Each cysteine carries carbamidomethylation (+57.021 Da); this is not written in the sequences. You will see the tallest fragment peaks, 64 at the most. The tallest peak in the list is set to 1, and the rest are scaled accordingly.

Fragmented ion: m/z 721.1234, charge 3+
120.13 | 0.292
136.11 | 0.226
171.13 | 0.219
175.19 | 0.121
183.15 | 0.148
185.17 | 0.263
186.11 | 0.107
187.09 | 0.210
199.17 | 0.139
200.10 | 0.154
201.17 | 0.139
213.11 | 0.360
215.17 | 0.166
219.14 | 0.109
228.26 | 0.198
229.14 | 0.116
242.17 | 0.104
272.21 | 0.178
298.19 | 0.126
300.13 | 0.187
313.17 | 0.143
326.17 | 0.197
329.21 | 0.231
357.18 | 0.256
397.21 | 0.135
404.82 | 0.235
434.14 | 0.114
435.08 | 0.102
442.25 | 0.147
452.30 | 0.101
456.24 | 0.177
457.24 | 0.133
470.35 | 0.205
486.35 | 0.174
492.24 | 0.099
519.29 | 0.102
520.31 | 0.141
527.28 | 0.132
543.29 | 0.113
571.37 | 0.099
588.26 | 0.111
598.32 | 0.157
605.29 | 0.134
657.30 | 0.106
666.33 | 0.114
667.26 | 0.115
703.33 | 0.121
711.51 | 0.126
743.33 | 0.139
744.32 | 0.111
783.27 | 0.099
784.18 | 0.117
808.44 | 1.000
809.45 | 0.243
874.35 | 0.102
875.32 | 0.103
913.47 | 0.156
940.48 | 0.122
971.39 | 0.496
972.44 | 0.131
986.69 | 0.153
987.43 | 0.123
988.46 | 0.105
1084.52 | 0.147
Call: EKVAGLRLVAAGGIALGAILLR (good)
PTMs: none
Elemental formula: C98H177N29O25
Precursor error: +0.6 ppm
Cleavages seen: 3 of 21
Observed mass: 2160.348 Da
Order taken from the database: E1-V3, A4-A11, G12-L21
Peak identities:
120.13 | 0.292 [?]
136.11 | 0.226 [?]
171.13 | 0.219 [?]
175.19 | 0.121 [y1]
183.15 | 0.148 [?]
185.17 | 0.263 [?]
186.11 | 0.107 [?]
187.09 | 0.210 [?]
199.17 | 0.139 [?]
200.10 | 0.154 [?]
201.17 | 0.139 [?]
213.11 | 0.360 [?]
215.17 | 0.166 [?]
219.14 | 0.109 [?]
228.26 | 0.198 [?]
229.14 | 0.116 [?]
242.17 | 0.104 [?]
272.21 | 0.178 [?]
298.19 | 0.126 [?]
300.13 | 0.187 [?]
313.17 | 0.143 [?]
326.17 | 0.197 [?]
329.21 | 0.231 [a3]
357.18 | 0.256 [b3]
397.21 | 0.135 [?]
404.82 | 0.235 [?]
434.14 | 0.114 [?]
435.08 | 0.102 [?]
442.25 | 0.147 [?]
452.30 | 0.101 [?]
456.24 | 0.177 [?]
457.24 | 0.133 [?]
470.35 | 0.205 [?]
486.35 | 0.174 [?]
492.24 | 0.099 [?]
519.29 | 0.102 [?]
520.31 | 0.141 [?]
527.28 | 0.132 [y11 2+]
543.29 | 0.113 [?]
571.37 | 0.099 [?]
588.26 | 0.111 [?]
598.32 | 0.157 [b6 or y13 2+]
605.29 | 0.134 [?]
657.30 | 0.106 [?]
666.33 | 0.114 [?]
667.26 | 0.115 [?]
703.33 | 0.121 [?]
711.51 | 0.126 [?]
743.33 | 0.139 [?]
744.32 | 0.111 [?]
783.27 | 0.099 [?]
784.18 | 0.117 [?]
808.44 | 1.000 [y8-H2O]
809.45 | 0.243 [y8-H2O iso1]
874.35 | 0.102 [?]
875.32 | 0.103 [?]
913.47 | 0.156 [?]
940.48 | 0.122 [?]
971.39 | 0.496 [?]
972.44 | 0.131 [?]
986.69 | 0.153 [?]
987.43 | 0.123 [?]
988.46 | 0.105 [?]
1084.52 | 0.147 [?]

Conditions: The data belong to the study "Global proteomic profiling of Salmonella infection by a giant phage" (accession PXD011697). The sample analysed here came from Salmonella phage SPN3US. The study asks whether mass spectrometry can characterise the proteome of the giant Salmonella phage SPN3US during liquid infection of Salmonella Typhimurium. Cultures were infected with phage or mock-infected with buffer and sampled at several time points after infection. Whole-cell proteins were separated by SDS-PAGE and each lane was cut into slices for LC-MS/MS. Experimental condition: material: cells; medium: M9CA medium with glucose. The protease here was trypsin. Spectra from Orbitrap Fusion Lumos. Fragment m/z values are accurate only to about 0.5.